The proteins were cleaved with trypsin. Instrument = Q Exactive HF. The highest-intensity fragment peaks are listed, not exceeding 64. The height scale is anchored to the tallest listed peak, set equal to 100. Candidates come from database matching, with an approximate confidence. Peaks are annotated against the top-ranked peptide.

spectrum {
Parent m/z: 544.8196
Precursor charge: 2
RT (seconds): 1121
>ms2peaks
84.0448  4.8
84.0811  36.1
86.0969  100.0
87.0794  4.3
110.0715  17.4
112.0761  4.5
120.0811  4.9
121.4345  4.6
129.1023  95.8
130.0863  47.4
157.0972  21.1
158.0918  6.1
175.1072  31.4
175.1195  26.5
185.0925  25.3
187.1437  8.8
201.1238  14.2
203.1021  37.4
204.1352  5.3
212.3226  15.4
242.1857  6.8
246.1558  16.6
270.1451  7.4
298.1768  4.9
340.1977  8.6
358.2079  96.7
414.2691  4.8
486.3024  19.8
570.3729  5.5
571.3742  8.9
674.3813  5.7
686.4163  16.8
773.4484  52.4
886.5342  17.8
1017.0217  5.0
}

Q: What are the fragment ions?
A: 204.1352 [y2 +GK], 358.2079 [y4 +PG], 486.3024 [y5 +K], 686.4163 [y7 +SL], 773.4484 [y8 +S], 886.5342 [y9 +I], 203.1021 [b2 +TT], 129.1023 [y1-H2O], 130.0863 [y1-NH3], 340.1977 [y4-H2O], 185.0925 [b2-H2O], 298.1768 [b3-H2O], 175.1072 [a2], 201.1238 [internal IS], 242.1857 [internal LK], 84.0811 [K-NH3 immonium], 86.0969 [L/I immonium]

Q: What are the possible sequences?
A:
1. TTISSLKPGGK, 0.99

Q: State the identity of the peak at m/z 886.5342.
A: The signal at m/z 886.5342 corresponds to y9, namely the last 9 residues (ISSLKPGGK), charge 1+.

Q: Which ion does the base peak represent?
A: Peak at m/z 86.0969, assigned L/I immonium: the immonium ion of leucine or isoleucine.